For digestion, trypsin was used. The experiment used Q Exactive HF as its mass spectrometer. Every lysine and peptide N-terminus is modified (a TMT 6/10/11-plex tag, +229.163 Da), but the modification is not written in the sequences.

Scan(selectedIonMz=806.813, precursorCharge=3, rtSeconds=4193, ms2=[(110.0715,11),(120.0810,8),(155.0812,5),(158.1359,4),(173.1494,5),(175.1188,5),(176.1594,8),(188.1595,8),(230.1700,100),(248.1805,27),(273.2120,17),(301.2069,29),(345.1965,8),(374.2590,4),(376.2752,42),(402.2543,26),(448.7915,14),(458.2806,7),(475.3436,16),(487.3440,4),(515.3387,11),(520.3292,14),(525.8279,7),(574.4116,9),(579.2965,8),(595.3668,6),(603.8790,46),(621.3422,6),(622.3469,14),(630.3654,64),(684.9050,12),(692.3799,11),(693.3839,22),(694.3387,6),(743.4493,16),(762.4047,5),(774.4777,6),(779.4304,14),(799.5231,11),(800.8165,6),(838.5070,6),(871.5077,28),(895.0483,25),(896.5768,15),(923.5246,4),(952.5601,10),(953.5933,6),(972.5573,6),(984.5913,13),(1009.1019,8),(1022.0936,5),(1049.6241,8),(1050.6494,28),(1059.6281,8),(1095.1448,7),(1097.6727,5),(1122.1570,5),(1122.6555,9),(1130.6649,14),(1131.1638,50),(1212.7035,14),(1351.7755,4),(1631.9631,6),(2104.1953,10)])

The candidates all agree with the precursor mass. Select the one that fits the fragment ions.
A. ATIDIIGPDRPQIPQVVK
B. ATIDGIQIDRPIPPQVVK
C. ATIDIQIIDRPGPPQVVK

Answer: C
Matched b and y fragment ions: 16 for A, 16 for B and 28 for C.

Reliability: 99%
Peak identities: 155.0812 = PG internal, 230.1700 = tag ion, 273.2120 = a1, 301.2069 = b1, 374.2590 = a2, 376.2752 = y1, 402.2543 = b2, 448.7915 = y6^2, 475.3436 = y2, 487.3440 = a3, 515.3387 = b3, 525.8279 = y8^2, 574.4116 = y3, 595.3668 = y9-NH3^2, 603.8790 = y9^2, 630.3654 = b4, 684.9050 = b10^2, 743.4493 = b5, 774.4777 = y12^2, 799.5231 = y5, 800.8165 = precursor-H2O^3, 838.5070 = y13^2, 871.5077 = b6, 895.0483 = y14^2, 896.5768 = y6, 952.5601 = y15^2, 953.5933 = y7, 972.5573 = b16^2, 984.5913 = b7, 1009.1019 = y16^2, 1022.0936 = b17^2, 1050.6494 = y8, 1059.6281 = y17^2, 1097.6727 = b8, 1212.7035 = b9, 1351.7755 = b10-NH3